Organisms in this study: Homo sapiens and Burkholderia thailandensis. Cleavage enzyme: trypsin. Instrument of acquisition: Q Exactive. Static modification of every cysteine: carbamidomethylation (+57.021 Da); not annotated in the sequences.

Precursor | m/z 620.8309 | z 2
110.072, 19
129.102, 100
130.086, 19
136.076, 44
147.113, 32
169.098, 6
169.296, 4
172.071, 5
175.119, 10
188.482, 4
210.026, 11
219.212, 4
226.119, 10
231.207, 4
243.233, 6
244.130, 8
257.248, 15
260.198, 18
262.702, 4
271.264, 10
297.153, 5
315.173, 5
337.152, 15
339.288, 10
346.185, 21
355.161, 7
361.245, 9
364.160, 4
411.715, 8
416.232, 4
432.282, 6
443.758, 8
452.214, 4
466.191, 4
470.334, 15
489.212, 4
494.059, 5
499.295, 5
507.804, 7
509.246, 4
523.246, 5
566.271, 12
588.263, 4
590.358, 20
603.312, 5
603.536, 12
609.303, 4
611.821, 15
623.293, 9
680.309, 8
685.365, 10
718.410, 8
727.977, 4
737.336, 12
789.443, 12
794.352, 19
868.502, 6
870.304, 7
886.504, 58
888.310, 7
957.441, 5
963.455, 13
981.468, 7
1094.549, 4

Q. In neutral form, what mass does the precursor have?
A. 1239.647 Da, where the mass equals 2 times (m/z − 1.00728).

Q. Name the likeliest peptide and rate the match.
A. (-17.03)-QDKPAQGTATLK (confidence 0.99)

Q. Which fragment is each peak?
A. y1-H2O 129.10, y1-NH3 130.09, y1 147.11, y2 260.20, b3-H2O 337.15, b3 355.16, y3 361.25, y4 432.28, y9(2+) 443.76, b4 452.21, y10-NH3(2+) 499.30, y10(2+) 507.80, b5 523.25, y6 590.36, parent-H2O(2+) 611.82, y7 718.41, y8 789.44, y9-H2O 868.50, y9 886.50, b10-H2O 963.46, b10 981.47, b11 1094.55

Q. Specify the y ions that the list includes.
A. y1, y2, y3, y4, y6, y7, y8, y9 and y10.

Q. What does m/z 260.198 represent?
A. m/z 260.198 is assigned as y2, that is, the last 2 residues (LK), charge 1+.

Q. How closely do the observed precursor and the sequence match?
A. The calculated m/z equals 620.8302; accordingly, the error equals +1.1 ppm.